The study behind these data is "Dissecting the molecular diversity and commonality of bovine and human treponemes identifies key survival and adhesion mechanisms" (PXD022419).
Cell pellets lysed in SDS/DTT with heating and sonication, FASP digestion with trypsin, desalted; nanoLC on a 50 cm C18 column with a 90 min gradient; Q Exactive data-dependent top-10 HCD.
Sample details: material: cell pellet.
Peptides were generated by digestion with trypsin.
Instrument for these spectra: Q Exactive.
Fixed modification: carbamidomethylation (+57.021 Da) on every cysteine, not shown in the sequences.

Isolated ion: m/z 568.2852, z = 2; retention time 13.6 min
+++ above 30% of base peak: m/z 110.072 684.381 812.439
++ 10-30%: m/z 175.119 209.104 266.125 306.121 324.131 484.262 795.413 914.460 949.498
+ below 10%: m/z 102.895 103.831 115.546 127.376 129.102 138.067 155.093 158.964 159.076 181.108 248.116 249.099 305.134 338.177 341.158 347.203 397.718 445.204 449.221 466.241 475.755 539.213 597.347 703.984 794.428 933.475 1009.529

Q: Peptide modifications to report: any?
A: None to report.

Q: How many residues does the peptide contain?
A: The peptide has 10 residues.

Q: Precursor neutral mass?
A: First m/z − 1.00728, then × 2: 1134.556 Da.

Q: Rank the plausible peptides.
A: DAHQSLHATR, 99%

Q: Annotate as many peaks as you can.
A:
y1	175.119
y3	347.203
y4	484.262
y5	597.347
y6	684.381
y7	812.439
y8	949.498
b3	324.131
y7-H2O	794.428
y7-NH3	795.413
y7-H2O²⁺	397.718
b3-H2O	306.121
a2	159.076
int AH-CO	181.108
int AH	209.104
int HQ	266.125
int HQSL	466.241
imm H	110.072

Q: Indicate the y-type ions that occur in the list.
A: y1, y3, y4, y5, y6, y7 and y8.

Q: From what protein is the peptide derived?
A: Oxaloacetate decarboxylase alpha chain (oadA, A0A0B7GW12, Treponema phagedenis), residues 13 to 22; the same sequence is also encoded elsewhere (other genes: 3).

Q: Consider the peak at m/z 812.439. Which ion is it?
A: The m/z 812.439 peak is y7, meaning the last 7 residues (QSLHATR), charge 1+.